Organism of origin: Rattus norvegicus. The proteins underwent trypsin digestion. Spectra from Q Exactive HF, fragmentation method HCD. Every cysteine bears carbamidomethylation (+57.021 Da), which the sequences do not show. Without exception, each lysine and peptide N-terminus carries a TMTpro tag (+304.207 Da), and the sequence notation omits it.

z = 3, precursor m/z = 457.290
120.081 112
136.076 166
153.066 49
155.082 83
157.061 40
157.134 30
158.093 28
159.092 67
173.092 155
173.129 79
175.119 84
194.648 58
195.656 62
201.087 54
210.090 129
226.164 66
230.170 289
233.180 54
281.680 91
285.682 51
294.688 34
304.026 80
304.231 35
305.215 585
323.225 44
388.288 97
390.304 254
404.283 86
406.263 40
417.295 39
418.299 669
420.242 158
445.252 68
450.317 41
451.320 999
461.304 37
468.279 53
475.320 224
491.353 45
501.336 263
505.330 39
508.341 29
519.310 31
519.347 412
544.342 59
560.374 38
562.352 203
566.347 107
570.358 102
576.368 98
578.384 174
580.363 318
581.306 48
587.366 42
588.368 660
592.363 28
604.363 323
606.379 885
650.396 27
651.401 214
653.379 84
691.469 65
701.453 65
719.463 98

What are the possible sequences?
LTSIAEK (prob. 0.95)

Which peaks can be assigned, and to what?
451.32 = y1; 606.38 = b3; 418.30 = b1; 588.37 = b3-H2O; 305.22 = cleaved tag; 519.35 = b2; 580.36 = y2; 501.34 = b2-H2O; 390.30 = a1; 651.40 = y3; 562.35 = y2-H2O; 578.38 = a3; 173.09 = int(AE-CO); 719.46 = b4; 281.68 = y2-H2O²⁺; 226.16 = y1²⁺; 691.47 = a4; 701.45 = b4-H2O; 201.09 = int(AE); 491.35 = a2

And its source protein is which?
Histidine ammonia-lyase (Hal, P21213), residues 138 to 144.

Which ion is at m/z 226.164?
The ion y1²⁺ accounts for m/z 226.164: the last residue (K), charge 2+.

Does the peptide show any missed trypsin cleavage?
There are none.

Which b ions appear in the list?
b1, b2, b3 and b4.